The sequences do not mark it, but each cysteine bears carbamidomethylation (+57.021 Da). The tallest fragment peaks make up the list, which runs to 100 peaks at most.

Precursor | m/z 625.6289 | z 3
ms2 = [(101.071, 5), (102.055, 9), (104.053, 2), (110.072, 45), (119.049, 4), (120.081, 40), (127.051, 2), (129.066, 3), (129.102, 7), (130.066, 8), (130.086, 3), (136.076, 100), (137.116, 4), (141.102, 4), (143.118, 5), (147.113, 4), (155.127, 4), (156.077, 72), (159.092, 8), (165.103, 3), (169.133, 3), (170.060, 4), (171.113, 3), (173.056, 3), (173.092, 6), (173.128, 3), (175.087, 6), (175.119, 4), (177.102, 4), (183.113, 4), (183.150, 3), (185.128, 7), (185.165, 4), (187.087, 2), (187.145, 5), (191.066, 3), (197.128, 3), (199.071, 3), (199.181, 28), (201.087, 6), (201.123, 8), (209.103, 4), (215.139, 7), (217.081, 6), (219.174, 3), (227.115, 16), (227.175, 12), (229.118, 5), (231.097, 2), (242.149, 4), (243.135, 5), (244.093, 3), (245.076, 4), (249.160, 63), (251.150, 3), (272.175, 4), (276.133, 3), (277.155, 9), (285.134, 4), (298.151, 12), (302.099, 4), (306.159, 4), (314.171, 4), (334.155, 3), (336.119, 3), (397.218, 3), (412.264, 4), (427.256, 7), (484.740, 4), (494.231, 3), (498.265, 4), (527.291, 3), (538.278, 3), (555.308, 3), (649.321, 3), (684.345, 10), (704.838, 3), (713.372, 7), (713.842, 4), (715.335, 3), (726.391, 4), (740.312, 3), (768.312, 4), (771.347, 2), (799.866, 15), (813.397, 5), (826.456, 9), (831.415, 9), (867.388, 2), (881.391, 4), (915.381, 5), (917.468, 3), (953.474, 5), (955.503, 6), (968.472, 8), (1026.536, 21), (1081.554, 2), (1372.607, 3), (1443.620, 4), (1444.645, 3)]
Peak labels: 156.077 = y1, 227.115 = y2, 298.151 = y3, 397.218 = y4, 498.265 = y5, 684.345 = y6, 831.415 = y7, 968.472 = y8, 484.740 = y8(2+), 1081.554 = y9, 649.321 = y11(2+), 713.842 = y12(2+), 771.347 = y13(2+), 799.866 = y14(2+), 881.391 = y15(2+), 277.155 = b2, 209.103 = y2-18, 813.397 = y7-18, 704.838 = y12-18(2+), 249.160 = a2, 143.118 = internal VA-28, 171.113 = internal VA, 173.056 = internal GD, 173.128 = internal TV-28, 183.113 = internal TV-18, 199.071 = internal ES-18, 201.123 = internal TV, 215.139 = internal EL-28, 217.081 = internal ES, 242.149 = internal VAA, 243.135 = internal EL, 245.076 = internal DE, 251.150 = internal LH, 285.134 = internal HF, 302.099 = internal GDE, 306.159 = internal FW-28, 334.155 = internal FW, 336.119 = internal YGD, 102.055 = immonium E, 110.072 = immonium H, 120.081 = immonium F, 136.076 = immonium Y, 159.092 = immonium W
Best candidate: LYGDESELHFWTVAAH (prob. 0.99)
Elemental formula: C87H119N21O26
Monoisotopic mass: 1873.8635 Da
Intensity explained: 66%
Bonds covered: 14 of 15
From protein: WD repeat-containing protein 11 (WDR11, Q9BZH6)
Protein positions: 919-934
Observed mass: 1873.865 Da

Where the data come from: Sampled organism(s): Homo sapiens. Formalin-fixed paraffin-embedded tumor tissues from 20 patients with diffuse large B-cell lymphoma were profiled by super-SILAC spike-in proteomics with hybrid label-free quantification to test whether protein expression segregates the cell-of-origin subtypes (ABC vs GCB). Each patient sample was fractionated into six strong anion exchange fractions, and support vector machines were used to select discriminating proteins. Sample conditions: material: formalin-fixed paraffin-embedded tumor tissue; clinical group: diffuse large B-cell lymphoma; mixed: patient tumor and super-SILAC cell line standard; extract: tryptic peptides, strong anion exchange fractionation. Acquired with HCD fragmentation.